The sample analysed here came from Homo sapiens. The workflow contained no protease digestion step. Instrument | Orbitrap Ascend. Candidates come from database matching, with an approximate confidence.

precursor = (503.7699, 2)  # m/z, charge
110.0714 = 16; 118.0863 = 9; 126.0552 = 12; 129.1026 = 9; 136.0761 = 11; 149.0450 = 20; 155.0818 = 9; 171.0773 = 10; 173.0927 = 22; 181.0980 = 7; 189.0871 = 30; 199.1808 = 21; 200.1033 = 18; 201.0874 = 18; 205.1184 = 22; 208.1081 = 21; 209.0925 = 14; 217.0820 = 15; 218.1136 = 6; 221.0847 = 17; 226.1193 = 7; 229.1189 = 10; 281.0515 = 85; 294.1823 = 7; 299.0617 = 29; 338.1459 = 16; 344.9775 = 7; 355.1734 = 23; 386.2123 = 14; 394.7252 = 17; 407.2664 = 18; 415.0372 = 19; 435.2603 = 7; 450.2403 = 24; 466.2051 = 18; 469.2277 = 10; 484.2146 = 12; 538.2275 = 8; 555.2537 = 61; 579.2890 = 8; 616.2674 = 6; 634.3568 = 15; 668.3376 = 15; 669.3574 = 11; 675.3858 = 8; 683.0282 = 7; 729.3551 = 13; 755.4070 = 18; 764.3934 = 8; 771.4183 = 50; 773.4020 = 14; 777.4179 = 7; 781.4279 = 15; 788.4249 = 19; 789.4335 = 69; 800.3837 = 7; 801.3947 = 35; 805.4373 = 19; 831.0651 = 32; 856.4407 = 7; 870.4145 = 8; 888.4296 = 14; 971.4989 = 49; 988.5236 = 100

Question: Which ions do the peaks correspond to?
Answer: {"218.1136": "y2 +QA", "355.1734": "y3 +H", "484.2146": "y4 +E", "555.2537": "y5 +A", "668.3376": "y6 +I", "781.4279": "y7 +L", "226.1193": "b2 +QP", "789.4335": "b7", "200.1033": "y2-18", "201.0874": "y2-17", "338.1459": "y3-17", "466.2051": "y4-18", "538.2275": "y5-17", "764.3934": "y7-17", "208.1081": "b2-18", "209.0925": "b2-17", "435.2603": "b4-17", "634.3568": "b6-18", "771.4183": "b7-18", "386.2123": "b7-18^2+", "450.2403": "b8-18^2+", "110.0714": "Imm-H"}

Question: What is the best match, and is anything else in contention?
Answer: QPLIAEHQA (0.99)

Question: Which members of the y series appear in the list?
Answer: y2, y3, y4, y5, y6 and y7.

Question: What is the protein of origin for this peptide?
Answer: Tryptophan--tRNA ligase, cytoplasmic (WARS1, P23381), residues 439 to 447.

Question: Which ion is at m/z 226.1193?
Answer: The annotation at m/z 226.1193 is b2, which stands for the first 2 residues (QP), charge 1+.

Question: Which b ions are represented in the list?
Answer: b2 and b7.